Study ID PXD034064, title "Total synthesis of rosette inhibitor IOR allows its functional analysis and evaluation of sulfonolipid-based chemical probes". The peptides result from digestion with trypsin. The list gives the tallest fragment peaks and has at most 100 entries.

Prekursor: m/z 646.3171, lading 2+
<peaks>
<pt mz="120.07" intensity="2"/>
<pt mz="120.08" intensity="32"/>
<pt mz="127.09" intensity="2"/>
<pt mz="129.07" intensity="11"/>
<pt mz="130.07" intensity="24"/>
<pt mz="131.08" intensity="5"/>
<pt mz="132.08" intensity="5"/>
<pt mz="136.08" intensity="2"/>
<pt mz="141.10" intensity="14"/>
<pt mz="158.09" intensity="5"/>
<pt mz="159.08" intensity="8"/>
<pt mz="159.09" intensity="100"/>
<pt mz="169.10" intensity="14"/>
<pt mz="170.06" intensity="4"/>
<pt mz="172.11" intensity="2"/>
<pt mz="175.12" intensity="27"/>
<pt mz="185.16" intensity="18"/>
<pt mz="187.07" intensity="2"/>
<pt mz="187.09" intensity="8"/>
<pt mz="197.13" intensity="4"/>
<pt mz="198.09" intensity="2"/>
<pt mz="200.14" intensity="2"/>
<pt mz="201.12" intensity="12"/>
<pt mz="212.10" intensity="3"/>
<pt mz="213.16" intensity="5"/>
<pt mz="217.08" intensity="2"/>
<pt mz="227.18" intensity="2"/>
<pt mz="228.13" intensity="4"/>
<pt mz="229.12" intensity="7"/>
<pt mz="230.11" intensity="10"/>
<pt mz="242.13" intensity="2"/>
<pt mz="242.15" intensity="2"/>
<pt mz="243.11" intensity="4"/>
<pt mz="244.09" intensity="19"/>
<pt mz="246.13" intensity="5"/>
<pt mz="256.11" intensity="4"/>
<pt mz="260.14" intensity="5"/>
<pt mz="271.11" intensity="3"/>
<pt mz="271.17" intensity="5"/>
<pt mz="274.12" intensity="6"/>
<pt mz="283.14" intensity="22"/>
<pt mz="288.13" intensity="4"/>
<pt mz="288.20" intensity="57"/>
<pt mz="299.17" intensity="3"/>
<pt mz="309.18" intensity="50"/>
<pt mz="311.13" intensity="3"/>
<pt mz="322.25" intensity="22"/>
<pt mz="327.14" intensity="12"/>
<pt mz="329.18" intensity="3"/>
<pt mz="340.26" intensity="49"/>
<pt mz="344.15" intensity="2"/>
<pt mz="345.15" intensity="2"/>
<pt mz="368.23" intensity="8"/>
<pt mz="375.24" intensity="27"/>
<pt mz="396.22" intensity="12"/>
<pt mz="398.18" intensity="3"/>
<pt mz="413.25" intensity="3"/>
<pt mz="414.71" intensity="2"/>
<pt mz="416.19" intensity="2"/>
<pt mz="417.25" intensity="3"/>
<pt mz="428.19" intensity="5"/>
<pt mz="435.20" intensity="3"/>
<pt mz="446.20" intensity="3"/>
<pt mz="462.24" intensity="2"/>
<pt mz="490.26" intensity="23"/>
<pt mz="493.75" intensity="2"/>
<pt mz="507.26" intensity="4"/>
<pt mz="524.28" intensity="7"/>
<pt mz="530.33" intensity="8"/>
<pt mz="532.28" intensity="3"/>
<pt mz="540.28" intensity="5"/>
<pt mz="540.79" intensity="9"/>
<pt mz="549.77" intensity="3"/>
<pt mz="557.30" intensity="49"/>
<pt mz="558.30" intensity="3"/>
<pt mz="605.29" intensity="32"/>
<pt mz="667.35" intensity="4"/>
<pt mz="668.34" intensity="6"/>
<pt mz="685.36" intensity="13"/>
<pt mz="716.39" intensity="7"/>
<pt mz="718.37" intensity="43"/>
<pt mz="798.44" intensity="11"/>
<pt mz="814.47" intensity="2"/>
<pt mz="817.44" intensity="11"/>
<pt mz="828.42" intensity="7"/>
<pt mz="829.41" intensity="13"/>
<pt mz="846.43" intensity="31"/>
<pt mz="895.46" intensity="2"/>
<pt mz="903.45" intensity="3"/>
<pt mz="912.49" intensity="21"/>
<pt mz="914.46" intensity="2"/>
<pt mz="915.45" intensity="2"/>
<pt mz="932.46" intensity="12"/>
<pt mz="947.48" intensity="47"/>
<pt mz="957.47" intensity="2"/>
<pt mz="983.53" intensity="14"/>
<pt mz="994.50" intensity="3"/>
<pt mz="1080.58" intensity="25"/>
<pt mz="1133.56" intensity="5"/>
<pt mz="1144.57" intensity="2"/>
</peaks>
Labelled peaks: 159.09: immonium W | 288.20: y2 | 947.48: y8 | 718.37: y6 | 605.29: y5 | 846.43: y7 | 175.12: y1 | 375.24: y3 | 490.26: y4 | 829.41: y7-NH3 | 327.14: b3-H2O | 201.12: internal SI | 230.11: internal TQ | 159.08: b2 | 828.42: y7-H2O | 229.12: internal ID | 274.12: internal SW | 131.08: a2 | 1133.56: y9 | 271.17: y2-NH3 | 246.13: internal SW-CO | 260.14: internal WT-CO | 158.09: y1-NH3 | 428.19: b4-H2O | 256.11: internal SW-H2O | 288.13: internal WT | 212.10: internal TQ-H2O | 446.20: b4 | 398.18: internal WTQ-H2O | 345.15: b3 | 242.15: internal QI | 344.15: internal IDD | 414.71: y7-H2O++ | 416.19: internal WTQ
Peptide call: ASWTQIDDSIR
Estimated confidence: confident
Modified residues: none; Elemental formula: C55H86N16O20; Precursor mass error: -0.6 ppm; Matched intensity: 46%; Cleavages seen: 9 of 10; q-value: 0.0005
Apparently also in the isolation window: GADLDTADIEIR (2+), giving 129.07: b2 | 244.09: b3 | 417.25: y3 | 530.33: y4 | 716.39: y6 | 817.44: y7 | 932.46: y8